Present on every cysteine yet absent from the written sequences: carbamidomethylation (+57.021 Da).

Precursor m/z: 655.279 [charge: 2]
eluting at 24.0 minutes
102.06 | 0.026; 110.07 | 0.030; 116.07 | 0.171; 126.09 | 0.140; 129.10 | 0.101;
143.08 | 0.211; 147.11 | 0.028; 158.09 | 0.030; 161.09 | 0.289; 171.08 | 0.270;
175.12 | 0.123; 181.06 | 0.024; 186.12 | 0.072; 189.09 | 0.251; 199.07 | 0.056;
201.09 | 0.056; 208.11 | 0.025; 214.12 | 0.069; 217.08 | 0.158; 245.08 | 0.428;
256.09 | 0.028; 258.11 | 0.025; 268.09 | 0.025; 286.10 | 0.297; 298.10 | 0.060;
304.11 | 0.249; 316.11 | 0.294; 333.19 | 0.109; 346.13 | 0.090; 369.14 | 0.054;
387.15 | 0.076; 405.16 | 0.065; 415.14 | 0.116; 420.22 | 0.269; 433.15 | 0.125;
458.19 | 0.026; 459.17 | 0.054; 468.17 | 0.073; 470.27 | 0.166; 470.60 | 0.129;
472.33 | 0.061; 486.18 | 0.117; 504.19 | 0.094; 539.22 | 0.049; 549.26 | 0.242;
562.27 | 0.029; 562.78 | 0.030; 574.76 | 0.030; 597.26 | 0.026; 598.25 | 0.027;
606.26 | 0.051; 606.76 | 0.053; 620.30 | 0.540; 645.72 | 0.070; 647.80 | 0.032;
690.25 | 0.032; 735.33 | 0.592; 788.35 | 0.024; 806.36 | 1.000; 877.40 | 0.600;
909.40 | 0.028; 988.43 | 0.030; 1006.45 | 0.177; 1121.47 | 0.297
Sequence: STDEAADAESGTR - almost certain, 99%
Modifications: none; Formula: C49H80N16O26; Calculated monoisotopic mass: 1308.5430 Da; Bond coverage: 10 of 12; From protein: CDKN2A-interacting protein (CDKN2AIP, Q9NXV6); Position in protein: 56-68; Neutral mass: 1308.543 Da; Order not fixed by the main ion series: S1-T2, G11-T12
Fragment annotation: 102.06: imm E, 143.08: internal-AA, 158.09: y1-NH3, 161.09: a2, 171.08: b2-H2O, 175.12: y1, 189.09: b2, 199.07: internal-TD-H2O, 201.09: internal-EA, 217.08: internal-TD, 245.08: internal-DE, 258.11: internal-AAD, 286.10: b3-H2O, 298.10: internal-DEA-H2O, 304.11: b3, 316.11: internal-DEA, 333.19: y3, 346.13: internal-TDE, 387.15: internal-DEAA, 405.16: a4, 415.14: b4-H2O, 420.22: y4, 433.15: b4, 486.18: b5-H2O, 504.19: b5, 549.26: y5, 620.30: y6, 690.25: b7, 735.33: y7, 788.35: y8-H2O, 806.36: y8, 877.40: y9, 988.43: y10-H2O, 1006.45: y10, 1121.47: y11

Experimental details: The sample comes from Homo sapiens. Experimental condition: material: peripheral blood mononuclear cell nuclear extract; treatment: none (nuclear proteome); extract: nuclear extract, FASP digest; method: label-free, UPS2 spike-in. Fragmentation technique: HCD.